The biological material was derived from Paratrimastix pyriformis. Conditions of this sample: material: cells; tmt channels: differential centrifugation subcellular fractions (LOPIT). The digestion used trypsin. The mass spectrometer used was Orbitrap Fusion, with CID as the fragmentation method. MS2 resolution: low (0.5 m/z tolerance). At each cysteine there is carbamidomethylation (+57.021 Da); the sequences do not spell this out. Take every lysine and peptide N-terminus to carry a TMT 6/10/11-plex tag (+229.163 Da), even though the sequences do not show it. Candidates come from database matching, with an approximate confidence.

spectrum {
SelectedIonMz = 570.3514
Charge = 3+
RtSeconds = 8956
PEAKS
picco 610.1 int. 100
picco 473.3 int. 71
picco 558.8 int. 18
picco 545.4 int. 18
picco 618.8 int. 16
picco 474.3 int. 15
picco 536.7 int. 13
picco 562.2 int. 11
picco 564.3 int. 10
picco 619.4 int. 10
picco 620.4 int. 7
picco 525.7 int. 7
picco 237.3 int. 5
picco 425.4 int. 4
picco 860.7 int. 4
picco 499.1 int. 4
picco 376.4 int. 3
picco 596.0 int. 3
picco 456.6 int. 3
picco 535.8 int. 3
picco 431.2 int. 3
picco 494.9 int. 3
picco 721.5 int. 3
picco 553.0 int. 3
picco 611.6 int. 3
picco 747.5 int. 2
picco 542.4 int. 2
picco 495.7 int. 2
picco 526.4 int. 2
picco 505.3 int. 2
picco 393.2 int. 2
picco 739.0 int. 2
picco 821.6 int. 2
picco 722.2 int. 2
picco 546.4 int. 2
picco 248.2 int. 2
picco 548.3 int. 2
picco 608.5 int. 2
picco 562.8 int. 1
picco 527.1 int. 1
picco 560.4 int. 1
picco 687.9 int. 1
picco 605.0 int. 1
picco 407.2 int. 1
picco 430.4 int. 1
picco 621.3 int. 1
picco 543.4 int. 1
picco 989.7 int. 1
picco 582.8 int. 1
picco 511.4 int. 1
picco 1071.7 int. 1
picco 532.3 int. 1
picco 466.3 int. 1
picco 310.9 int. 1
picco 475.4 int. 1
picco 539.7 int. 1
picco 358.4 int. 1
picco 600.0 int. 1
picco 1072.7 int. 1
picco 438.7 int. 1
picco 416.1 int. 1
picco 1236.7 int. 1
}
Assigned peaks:
- 376.4: y1
- 473.3: y2
- 237.3: y2^2+
- 721.5: y4
- 425.4: y5^2+
- 456.6: b2
- 747.5: b5
- 860.7: b6
- 431.2: b6^2+
- 494.9: b7^2+
- 545.4: b8^2+
- 610.1: b9-H2O^2+
- 564.3: parent-H2O^3+
- 474.3: y2 13C
ID: LLSGFLQTFPK 0.99
PTMs: only the fixed ones | Molecular formula: C77[13C]8H135N15[15N]2O19 | Calculated mass: 1708.0329 Da | Share of listed intensity explained: 62% | Protein's organism: Paratrimastix pyriformis | Measured neutral mass: 1708.032 Da | Order not fixed by the main ion series: L1-L2, S3-F5